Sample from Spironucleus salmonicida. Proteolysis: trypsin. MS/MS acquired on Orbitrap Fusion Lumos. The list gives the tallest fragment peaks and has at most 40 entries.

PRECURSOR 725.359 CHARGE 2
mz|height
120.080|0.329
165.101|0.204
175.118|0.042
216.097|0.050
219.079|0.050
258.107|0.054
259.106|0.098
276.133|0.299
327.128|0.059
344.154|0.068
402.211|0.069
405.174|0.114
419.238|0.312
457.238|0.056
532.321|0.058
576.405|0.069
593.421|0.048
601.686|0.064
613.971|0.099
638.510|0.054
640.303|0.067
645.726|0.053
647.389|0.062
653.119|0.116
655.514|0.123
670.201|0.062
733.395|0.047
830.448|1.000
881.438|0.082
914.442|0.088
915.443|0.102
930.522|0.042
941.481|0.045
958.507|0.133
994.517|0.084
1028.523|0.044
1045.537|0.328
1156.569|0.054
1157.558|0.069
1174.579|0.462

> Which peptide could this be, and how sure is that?
FQESQPNSLPFR, firm

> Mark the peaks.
{"y1 +R": 175.118, "y3 +PF": 419.238, "y4 +L": 532.321, "y6 +NS": 733.395, "y7 +P": 830.448, "y8 +Q": 958.507, "y9 +S": 1045.537, "y10 +E": 1174.579, "b2 +FQ": 276.133, "b3 +E": 405.174, "y3-17": 402.211, "y8-17": 941.481, "y10-18": 1156.569, "y10-17": 1157.558, "b2-17": 259.106, "int QE": 258.107, "imm(F)": 120.080}
Likely interfering peptide: TNQLIQAM(ox)SLSTK (2+), giving b2 216.097, b3 344.154, b4 457.238, y8 881.438, y9 994.517